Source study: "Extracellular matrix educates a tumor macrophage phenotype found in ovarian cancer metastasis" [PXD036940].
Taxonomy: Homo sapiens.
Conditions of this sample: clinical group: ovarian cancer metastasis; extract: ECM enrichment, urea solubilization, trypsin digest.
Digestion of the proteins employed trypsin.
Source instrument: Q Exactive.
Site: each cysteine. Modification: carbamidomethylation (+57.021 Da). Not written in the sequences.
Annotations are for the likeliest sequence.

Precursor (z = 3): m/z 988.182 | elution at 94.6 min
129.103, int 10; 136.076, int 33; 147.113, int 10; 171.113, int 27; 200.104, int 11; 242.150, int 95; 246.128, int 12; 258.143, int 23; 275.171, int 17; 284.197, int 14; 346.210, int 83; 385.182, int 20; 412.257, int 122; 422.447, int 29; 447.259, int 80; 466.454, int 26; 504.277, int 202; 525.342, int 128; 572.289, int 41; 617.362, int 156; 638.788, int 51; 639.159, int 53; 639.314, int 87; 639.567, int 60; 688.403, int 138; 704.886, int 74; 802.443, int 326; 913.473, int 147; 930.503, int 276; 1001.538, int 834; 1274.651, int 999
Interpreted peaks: y1 147.113, y2 275.171, y3 346.210, y4 447.259, y5 504.277, y6 617.362, y7 688.403, y8 802.443, y9 930.503, y10 1001.538, y12 1274.651, b2 171.113, b3 284.197, b4 412.257, b5 525.342, y1-H2O 129.103, y2-NH3 258.143, y9-NH3 913.473, internal AQ 200.104, internal LQ 242.150, internal AQNA 385.182, imm. Y 136.076
Peptide matches:
1. AVLQISSAKPSDAGTYVCLAQNALGTAQK | 99%
Modifications: only the fixed ones
Calculated monoisotopic mass: 2961.5230 Da
Intensity explained: 90%
Bond coverage: 15 of 28
From protein: Basement membrane-specific heparan sulfate proteoglycan core protein (HSPG2, P98160)
Protein's organism: Homo sapiens
Peptide ends: one end was not made by the enzyme
Stretches of unproven order: A1-V2, S6-V17, C18-L19